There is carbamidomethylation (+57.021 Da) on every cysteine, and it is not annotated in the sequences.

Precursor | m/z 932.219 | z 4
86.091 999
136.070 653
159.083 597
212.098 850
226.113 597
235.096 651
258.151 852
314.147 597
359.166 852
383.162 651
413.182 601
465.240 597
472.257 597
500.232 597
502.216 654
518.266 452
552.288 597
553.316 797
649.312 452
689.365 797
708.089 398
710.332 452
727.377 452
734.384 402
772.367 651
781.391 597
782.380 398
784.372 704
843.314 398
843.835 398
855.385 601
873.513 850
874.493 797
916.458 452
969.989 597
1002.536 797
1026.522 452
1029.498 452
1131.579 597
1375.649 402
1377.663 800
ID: IPNFWVTTFVNHPQVSALLGEEDEEALHYLTR, highly likely
Monoisotopic mass: 3724.8526 Da; Bond coverage: 8 of 31; Taxon: Homo sapiens; Order taken from the database: I1-F4, W5-V15, S16-A17, L19-E21, E22-D23, E25-L27, H28-R32
What each peak is:
y2-H2O 258.151
y5 689.365
y8 1002.536
y13-H2O 2+ 772.367
b4 472.257
b17 2+ 969.989
y9 1131.579
y17 3+ 649.312
b18 2+ 1026.522
y11 1375.649

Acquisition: In terms of species, the sample is from Homo sapiens. Experimental condition: strain: 201B7 induced pluripotent stem cell line (passage 32); material: cell lysate tryptic digest. Enzyme used for proteolysis: trypsin. Instrument: TripleTOF 5600.